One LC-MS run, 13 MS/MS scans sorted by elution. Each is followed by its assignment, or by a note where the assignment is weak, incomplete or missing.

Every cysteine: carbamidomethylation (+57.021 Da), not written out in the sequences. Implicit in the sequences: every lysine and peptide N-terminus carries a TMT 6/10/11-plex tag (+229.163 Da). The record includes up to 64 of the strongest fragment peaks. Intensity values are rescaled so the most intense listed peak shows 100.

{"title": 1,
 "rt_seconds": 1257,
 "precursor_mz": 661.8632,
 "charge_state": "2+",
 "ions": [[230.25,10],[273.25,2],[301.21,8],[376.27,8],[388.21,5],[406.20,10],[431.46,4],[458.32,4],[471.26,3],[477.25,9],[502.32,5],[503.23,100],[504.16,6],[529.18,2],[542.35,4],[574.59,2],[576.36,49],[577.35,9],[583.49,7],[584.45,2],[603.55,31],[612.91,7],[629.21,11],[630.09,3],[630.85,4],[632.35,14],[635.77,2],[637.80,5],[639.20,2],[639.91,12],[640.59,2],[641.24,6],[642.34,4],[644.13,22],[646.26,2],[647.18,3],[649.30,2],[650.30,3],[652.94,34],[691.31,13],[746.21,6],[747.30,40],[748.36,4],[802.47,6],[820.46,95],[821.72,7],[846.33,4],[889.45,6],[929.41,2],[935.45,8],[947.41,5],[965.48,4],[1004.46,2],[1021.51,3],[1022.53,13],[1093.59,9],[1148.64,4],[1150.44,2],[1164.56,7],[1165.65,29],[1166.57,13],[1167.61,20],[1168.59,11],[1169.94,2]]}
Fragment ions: [(273.25, "a1"), (301.21, "b1"), (376.27, "y1"), (388.21, "b2"), (477.25, "y2"), (503.23, "b3"), (504.16, "b3 isotope"), (576.36, "y3"), (577.35, "y3 isotope"), (632.35, "b4"), (652.94, "p-H2O 2+"), (691.31, "y4"), (747.30, "b5"), (748.36, "b5 isotope"), (802.47, "y5-H2O"), (820.46, "y5"), (846.33, "b6"), (929.41, "b7-H2O"), (935.45, "y6"), (947.41, "b7"), (1004.46, "y7-H2O"), (1022.53, "y7")]
Interpretation: ASN(+0.98)EDVTK
Confidence: firm

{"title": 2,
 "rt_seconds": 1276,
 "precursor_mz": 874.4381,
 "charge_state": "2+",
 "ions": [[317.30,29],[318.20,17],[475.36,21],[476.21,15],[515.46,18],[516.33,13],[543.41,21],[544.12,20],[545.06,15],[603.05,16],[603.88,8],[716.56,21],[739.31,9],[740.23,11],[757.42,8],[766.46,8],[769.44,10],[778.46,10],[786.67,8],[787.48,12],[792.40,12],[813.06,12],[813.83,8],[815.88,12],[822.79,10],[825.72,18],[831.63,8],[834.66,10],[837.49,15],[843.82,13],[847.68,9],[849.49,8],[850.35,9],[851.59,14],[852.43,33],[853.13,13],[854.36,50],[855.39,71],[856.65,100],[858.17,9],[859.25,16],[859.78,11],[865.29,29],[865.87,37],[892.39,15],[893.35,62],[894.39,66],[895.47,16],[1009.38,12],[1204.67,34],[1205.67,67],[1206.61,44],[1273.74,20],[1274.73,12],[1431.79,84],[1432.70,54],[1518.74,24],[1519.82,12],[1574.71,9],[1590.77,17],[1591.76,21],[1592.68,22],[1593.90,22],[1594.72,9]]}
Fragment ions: [(317.30, "b1"), (475.36, "y4"), (515.46, "a3"), (543.41, "b3"), (603.05, "y11 2+"), (792.40, "y7"), (854.36, "b6"), (865.29, "p-H2O 2+"), (865.87, "p-NH3 2+"), (893.35, "y8"), (1204.67, "y11")]
Interpretation: SPEPVDTTSETQAR isolated at M+1
Confidence: good
Close rivals: SPEPVDTTSETQ(+0.98)AR (speculative)
The extra dalton could be deamidation or an isotope peak.

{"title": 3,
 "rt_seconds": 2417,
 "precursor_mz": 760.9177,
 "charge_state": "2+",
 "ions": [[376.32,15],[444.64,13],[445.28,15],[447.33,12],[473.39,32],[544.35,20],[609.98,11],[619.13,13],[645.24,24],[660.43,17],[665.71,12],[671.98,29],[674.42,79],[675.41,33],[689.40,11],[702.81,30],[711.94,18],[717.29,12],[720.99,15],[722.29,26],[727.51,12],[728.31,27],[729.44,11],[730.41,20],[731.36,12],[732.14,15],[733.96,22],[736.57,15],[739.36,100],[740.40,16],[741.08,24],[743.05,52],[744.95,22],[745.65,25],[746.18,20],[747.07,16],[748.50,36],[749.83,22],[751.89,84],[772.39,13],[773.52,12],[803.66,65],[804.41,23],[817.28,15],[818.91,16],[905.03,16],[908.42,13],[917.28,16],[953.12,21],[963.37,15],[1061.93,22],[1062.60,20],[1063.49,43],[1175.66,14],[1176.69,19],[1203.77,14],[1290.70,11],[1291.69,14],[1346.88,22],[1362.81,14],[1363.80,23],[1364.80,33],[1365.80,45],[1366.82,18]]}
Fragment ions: [(376.32, "a2"), (619.13, "b5"), (730.41, "b6-H2O"), (731.36, "b6-H2O isotope"), (748.50, "b6"), (751.89, "p-H2O 2+"), (772.39, "y7"), (963.37, "b8"), (1175.66, "b10"), (1203.77, "y12")]
Interpretation: SSGSAEQSLVGLR isolated at M+1
Confidence: tentative

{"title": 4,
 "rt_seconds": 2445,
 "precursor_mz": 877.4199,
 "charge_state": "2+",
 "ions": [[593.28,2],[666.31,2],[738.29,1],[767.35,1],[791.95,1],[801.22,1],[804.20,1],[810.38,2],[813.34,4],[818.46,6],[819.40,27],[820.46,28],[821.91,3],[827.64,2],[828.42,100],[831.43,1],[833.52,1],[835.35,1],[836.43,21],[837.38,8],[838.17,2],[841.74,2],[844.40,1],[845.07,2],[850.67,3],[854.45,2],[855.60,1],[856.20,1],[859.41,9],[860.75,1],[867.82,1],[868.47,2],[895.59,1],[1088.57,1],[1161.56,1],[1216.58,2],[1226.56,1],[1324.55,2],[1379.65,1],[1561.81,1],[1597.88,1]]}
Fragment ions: [(593.28, "b3"), (666.31, "y6"), (820.46, "y8"), (828.42, "p-H3PO4 2+"), (836.43, "b6-H3PO4"), (837.38, "b6-H3PO4 isotope"), (868.47, "p-H2O 2+"), (1216.58, "b10"), (1226.56, "y12-H3PO4"), (1379.65, "b11")]
Interpretation: SLYSSS(+79.97)PGGAYVTR
Confidence: fair

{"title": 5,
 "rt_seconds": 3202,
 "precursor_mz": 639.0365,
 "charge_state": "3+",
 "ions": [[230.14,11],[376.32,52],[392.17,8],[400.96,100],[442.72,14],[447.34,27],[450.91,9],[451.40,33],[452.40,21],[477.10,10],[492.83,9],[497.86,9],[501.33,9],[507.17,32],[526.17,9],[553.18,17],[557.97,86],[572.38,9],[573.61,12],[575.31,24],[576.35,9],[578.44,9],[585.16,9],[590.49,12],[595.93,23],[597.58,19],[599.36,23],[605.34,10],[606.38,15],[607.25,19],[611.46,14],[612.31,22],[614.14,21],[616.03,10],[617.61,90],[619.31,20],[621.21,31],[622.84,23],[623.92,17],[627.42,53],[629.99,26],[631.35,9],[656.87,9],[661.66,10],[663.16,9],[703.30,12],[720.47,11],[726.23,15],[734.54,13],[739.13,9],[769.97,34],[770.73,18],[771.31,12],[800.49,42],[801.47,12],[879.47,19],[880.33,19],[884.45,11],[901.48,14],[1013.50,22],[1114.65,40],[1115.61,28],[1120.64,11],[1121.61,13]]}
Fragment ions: [(376.32, "y1"), (400.96, "y5 2+"), (447.34, "y2"), (451.40, "y6 2+"), (501.33, "a3"), (507.17, "b7 2+"), (557.97, "b8 2+"), (572.38, "y8 2+"), (575.31, "y3"), (576.35, "y3 isotope"), (606.38, "b9 2+"), (703.30, "y4"), (734.54, "b11 2+"), (769.97, "b12 2+"), (800.49, "y5"), (801.47, "y5 isotope"), (884.45, "b6"), (901.48, "y6"), (1013.50, "b7"), (1114.65, "b8"), (1115.61, "b8 isotope")]
Interpretation: AVEIEIETPQQAK isolated at M+1
Confidence: firm

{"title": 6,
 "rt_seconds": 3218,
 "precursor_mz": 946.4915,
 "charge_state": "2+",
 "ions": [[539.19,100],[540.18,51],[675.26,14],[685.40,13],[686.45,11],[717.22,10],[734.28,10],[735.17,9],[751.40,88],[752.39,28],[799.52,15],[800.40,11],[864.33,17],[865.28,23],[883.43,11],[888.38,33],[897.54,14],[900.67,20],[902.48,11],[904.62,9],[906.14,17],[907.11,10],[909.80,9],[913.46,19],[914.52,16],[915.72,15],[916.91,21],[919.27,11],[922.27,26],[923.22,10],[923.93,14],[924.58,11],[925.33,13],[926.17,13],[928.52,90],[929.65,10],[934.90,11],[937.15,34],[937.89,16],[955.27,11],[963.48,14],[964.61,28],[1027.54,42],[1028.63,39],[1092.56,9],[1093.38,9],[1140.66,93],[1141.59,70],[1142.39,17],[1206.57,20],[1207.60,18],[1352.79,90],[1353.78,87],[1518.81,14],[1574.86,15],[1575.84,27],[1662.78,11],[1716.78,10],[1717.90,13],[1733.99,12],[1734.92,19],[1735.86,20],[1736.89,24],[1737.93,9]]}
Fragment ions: [(539.19, "y4"), (685.40, "b5"), (734.28, "y6-NH3"), (751.40, "y6"), (752.39, "y6 isotope"), (799.52, "b6"), (864.33, "y7"), (928.52, "b7"), (929.65, "b7 isotope"), (937.15, "p-H2O 2+"), (963.48, "y8"), (1027.54, "b8"), (1092.56, "y9"), (1140.66, "b9"), (1141.59, "b9 isotope"), (1206.57, "y10"), (1207.60, "y10 isotope"), (1352.79, "b11"), (1353.78, "b11 isotope"), (1574.86, "y14"), (1716.78, "b14"), (1717.90, "b14 isotope")]
Interpretation: SGPTLNEVIPDSYNR isolated at M+1
Confidence: firm

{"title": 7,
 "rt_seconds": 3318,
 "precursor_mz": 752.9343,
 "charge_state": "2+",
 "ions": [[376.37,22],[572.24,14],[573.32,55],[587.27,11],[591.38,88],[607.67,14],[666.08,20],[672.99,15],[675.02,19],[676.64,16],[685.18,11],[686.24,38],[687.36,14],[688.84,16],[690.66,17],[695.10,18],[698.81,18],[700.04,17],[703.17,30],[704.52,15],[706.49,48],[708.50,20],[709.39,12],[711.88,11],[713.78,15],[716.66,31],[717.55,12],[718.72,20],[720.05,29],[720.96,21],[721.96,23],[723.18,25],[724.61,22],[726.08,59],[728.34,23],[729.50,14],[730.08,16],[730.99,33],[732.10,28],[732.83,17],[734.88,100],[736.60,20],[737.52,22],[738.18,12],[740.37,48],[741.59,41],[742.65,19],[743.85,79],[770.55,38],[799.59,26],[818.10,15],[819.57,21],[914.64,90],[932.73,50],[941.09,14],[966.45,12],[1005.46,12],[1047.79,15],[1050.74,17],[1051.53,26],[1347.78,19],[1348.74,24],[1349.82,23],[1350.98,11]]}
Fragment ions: [(376.37, "y1"), (573.32, "b3"), (591.38, "y4"), (686.24, "b4"), (687.36, "b4 isotope"), (706.49, "y5"), (743.85, "p-H2O 2+"), (799.59, "b5"), (819.57, "y6"), (914.64, "b6"), (932.73, "y7"), (1047.79, "y8")]
Interpretation: DIDILN(+0.98)SAGK
Confidence: firm

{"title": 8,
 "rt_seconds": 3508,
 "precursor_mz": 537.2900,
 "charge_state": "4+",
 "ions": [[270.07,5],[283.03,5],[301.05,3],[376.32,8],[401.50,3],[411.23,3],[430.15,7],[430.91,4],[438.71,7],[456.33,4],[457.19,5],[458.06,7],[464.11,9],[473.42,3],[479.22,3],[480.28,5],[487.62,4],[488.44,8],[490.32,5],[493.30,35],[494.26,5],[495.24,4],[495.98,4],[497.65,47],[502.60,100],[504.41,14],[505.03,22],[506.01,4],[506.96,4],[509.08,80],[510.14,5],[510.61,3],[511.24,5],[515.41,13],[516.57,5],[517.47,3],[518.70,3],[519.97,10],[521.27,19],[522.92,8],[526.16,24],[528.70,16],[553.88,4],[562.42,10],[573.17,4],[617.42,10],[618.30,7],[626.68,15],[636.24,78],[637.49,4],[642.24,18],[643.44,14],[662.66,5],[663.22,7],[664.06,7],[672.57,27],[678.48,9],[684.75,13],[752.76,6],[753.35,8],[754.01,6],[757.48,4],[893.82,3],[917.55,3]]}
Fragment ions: [(270.07, "y2"), (430.15, "y3"), (464.11, "y11 3+"), (502.60, "y12 3+ or b11 3+"), (526.16, "y13 3+ or y4-NH3"), (562.42, "b8 2+"), (617.42, "y10 2+"), (626.68, "b14 3+ or b9-H2O 2+"), (636.24, "b9 2+"), (642.24, "y5"), (684.75, "b10 2+"), (757.48, "b5")]
Interpretation: EVLADRPLFPHVLCHN
Confidence: firm

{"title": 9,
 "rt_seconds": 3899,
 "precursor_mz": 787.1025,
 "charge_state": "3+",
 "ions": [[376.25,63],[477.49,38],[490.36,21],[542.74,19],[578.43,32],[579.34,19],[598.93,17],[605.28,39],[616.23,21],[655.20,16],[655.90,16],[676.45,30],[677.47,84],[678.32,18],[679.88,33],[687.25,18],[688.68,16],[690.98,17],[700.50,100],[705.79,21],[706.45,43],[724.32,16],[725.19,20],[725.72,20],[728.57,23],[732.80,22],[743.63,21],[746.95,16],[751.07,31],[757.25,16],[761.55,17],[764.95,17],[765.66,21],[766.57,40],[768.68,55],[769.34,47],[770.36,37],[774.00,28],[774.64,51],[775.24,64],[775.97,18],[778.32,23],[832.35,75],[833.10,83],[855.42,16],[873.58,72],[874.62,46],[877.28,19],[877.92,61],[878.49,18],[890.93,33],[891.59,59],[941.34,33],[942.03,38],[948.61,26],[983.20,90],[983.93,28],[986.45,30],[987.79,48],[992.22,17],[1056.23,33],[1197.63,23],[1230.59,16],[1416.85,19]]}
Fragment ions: [(376.25, "y1"), (490.36, "y3"), (598.93, "b10 2+"), (605.28, "y4"), (616.23, "a4"), (676.45, "y5"), (687.25, "y12 2+"), (705.79, "b12 2+"), (778.32, "b14 2+"), (833.10, "b15-H2O 2+"), (877.92, "b16 2+"), (891.59, "y7"), (948.61, "y8"), (983.20, "b19-H2O 2+"), (986.45, "b8"), (992.22, "b19 2+")]
Interpretation: DLEGLASAPIITGSQADGGK isolated at M+1
Confidence: good

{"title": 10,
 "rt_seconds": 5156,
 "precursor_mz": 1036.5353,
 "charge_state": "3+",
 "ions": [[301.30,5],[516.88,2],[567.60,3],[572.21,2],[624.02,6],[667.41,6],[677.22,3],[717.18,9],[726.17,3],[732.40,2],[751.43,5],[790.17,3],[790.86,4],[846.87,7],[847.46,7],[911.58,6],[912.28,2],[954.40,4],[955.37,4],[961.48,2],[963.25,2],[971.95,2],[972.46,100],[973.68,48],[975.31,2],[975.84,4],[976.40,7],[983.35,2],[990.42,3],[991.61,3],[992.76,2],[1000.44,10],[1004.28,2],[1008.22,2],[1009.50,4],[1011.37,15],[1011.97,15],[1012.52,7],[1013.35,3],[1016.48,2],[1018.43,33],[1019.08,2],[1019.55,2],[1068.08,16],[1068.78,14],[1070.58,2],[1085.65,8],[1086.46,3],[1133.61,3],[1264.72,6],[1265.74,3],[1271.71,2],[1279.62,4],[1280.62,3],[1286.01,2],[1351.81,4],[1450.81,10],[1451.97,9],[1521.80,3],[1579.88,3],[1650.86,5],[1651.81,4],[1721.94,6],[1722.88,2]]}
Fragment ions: [(301.30, "b1"), (572.21, "y6-H2O"), (677.22, "y7"), (751.43, "b6"), (911.58, "b16 2+"), (954.40, "y10-H2O"), (961.48, "b8"), (972.46, "y10"), (1011.97, "b18 2+"), (1068.08, "b19 2+"), (1085.65, "y11"), (1086.46, "y11 isotope"), (1133.61, "b10"), (1264.72, "b11"), (1265.74, "b11 isotope"), (1351.81, "b12"), (1450.81, "b13"), (1451.97, "b13 isotope"), (1579.88, "b14")]
Interpretation: APPAANPLATMSVELEEALPPTSADGTAR isolated at M+1
Confidence: good

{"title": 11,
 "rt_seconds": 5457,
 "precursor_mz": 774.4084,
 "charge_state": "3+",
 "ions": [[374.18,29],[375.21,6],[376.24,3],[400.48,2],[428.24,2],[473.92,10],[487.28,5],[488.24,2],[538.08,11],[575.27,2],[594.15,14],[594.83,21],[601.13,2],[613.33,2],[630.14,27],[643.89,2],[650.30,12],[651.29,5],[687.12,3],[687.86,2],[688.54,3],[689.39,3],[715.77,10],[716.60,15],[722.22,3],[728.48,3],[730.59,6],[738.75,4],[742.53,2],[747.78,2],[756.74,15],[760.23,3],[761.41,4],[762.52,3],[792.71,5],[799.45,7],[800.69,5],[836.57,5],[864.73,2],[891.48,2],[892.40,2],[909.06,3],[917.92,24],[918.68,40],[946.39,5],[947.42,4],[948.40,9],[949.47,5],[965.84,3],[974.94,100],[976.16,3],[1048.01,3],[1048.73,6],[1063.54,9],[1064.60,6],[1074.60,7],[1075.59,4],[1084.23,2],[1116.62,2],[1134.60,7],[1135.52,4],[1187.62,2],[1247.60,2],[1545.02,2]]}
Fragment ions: [(374.18, "y3"), (375.21, "y3 isotope"), (473.92, "b7 2+"), (487.28, "y4"), (488.24, "y4 isotope"), (538.08, "b8 2+"), (594.83, "b9 2+"), (613.33, "b4"), (630.14, "b10 2+"), (650.30, "y5"), (651.29, "y5 isotope"), (688.54, "y12 2+"), (715.77, "b12 2+"), (728.48, "b5"), (761.41, "y6-NH3"), (799.45, "b6"), (836.57, "b14 2+"), (891.48, "y7"), (892.40, "y7 isotope"), (909.06, "b15-H2O 2+"), (917.92, "b15 2+"), (946.39, "b7"), (948.40, "y8"), (949.47, "y8 isotope"), (974.94, "b16 2+"), (1048.01, "b17 2+"), (1063.54, "y9"), (1064.60, "y9 isotope"), (1074.60, "b8"), (1075.59, "b8 isotope"), (1134.60, "y10"), (1135.52, "y10 isotope"), (1187.62, "b9"), (1247.60, "y11")]
Interpretation: LGNVDAFQLADGLQYIFAH
Confidence: firm

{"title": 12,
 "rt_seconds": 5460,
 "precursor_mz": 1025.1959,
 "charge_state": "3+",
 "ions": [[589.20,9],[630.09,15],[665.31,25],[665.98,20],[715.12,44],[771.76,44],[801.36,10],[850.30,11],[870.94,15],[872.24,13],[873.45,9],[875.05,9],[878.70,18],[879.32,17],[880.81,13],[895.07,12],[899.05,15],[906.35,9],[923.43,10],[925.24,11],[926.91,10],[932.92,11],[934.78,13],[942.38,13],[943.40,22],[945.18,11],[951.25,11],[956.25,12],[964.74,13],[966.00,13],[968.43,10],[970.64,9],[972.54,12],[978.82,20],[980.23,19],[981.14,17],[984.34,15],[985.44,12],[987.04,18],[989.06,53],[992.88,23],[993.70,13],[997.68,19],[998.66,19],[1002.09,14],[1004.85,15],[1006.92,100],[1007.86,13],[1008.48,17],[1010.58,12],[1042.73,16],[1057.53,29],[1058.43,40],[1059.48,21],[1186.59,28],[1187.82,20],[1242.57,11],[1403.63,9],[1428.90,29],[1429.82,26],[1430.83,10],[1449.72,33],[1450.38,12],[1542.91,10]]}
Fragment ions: [(589.20, "y5"), (715.12, "b12 2+"), (771.76, "b13 2+"), (872.24, "y15 2+"), (879.32, "b15 2+"), (943.40, "b16 2+ or y8-NH3"), (1057.53, "y9"), (1186.59, "y10"), (1428.90, "b12"), (1429.82, "b12 isotope"), (1449.72, "b25 2+")]
Interpretation: GQANAVFDILAVLQSEEPEEIEEGVR isolated at M+2
Confidence: tentative
Close rivals: GQAN(+0.98)AVFDILAVLQSEEPEEIEEGVR isolated at M+1 (speculative)
The extra dalton could be deamidation or an isotope peak.

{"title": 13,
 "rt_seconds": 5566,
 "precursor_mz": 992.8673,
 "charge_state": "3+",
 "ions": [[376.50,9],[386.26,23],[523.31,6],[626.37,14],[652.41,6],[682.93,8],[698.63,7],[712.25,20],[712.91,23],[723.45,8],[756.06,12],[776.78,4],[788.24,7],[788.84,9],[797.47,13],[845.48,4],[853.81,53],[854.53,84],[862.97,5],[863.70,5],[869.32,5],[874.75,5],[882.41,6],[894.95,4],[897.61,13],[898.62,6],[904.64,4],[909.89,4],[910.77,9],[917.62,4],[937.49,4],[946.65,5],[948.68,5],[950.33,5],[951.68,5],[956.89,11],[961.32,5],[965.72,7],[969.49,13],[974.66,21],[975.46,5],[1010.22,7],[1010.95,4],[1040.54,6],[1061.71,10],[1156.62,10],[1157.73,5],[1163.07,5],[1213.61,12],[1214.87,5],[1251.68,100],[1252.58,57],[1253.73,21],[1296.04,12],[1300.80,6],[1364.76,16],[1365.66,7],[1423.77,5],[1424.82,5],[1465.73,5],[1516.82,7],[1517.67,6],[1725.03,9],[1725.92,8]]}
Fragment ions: [(376.50, "y1"), (386.26, "b2"), (523.31, "y2"), (626.37, "y8 2+"), (652.41, "y3"), (682.93, "y9 2+"), (712.25, "b12 2+"), (723.45, "y4"), (756.06, "b13 2+"), (797.47, "b14-H2O 2+"), (853.81, "b15-H2O 2+"), (854.53, "y5"), (862.97, "b15 2+"), (897.61, "b7"), (898.62, "b7 isotope"), (910.77, "y14 2+"), (1040.54, "y6"), (1061.71, "b18 2+"), (1156.62, "b9"), (1157.73, "b9 isotope"), (1213.61, "b10"), (1251.68, "y8"), (1252.58, "y8 isotope"), (1296.04, "y21 2+"), (1300.80, "b22 2+"), (1364.76, "y9"), (1365.66, "y9 isotope"), (1423.77, "b12"), (1424.82, "b12 isotope"), (1465.73, "y10"), (1725.03, "b15"), (1725.92, "b15 isotope")]
Interpretation: GVPGPFLVCGPLSTLPNWMAEFK isolated at M+1
Confidence: firm

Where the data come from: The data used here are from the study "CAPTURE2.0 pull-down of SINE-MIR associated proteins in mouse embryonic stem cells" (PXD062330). The sample under study is from Mus musculus. The study asks which proteins associate with MIR (a SINE transposable element family) in mouse embryonic stem cells. Cell lines expressing biotinylated dCas9 with MIR-targeting sgRNAs were used for CAPTURE2.0 biotin pull-down, and the captured proteins were quantified by TMT-labelled mass spectrometry, with the conditions multiplexed in one run. CAPTURE2.0 biotin pull-down eluates digested on S-Trap micro columns, TMTsixplex labelled and pooled; nanoLC on ACQUITY BEH C18 column coupled to Orbitrap Eclipse Tribrid, LC-MS/MS. Sample details: strain: embryonic stem cells; material: cells; extract: CAPTURE2.0 biotin pull-down (biotinylated dCas9 with MIR-targeting sgRNAs). The proteins had been digested by trypsin. The measurements used Orbitrap Eclipse as the mass spectrometer and CID for fragmentation. Fragment m/z values are accurate only to about 0.5.